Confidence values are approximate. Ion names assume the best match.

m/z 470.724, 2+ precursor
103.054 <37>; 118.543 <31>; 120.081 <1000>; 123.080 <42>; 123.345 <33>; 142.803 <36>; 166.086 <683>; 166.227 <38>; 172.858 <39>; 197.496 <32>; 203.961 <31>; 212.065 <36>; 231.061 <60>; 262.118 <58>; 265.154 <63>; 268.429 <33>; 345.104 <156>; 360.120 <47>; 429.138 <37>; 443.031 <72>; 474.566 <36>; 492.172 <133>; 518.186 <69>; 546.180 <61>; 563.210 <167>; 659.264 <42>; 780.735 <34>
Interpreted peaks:
mz,ion
166.086,y1 +F
265.154,y2 +V
231.061,b2 +DD
345.104,b3 +N
492.172,b4 +F
563.210,b5 +A
546.180,b5-NH3
659.264,b6-NH3
262.118,int NF
120.081,Imm-F
Candidates, best first: {"DDNFAIVF": "99%"}
Modified residues: none | Molecular formula: C44H61N9O14 | Share of listed intensity explained: 78% | Bond coverage: 6 of 7 | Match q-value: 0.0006 | Organism: Brugia malayi | Measured neutral mass: 939.433 Da | Specificity: one end was not made by the enzyme | Order not shown by the fragments: none

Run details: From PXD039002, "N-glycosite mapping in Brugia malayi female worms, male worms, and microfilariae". The sample is from Brugia malayi. Proteolysis: trypsin. Fragmentation was carried out by HCD, with Q Exactive as the instrument.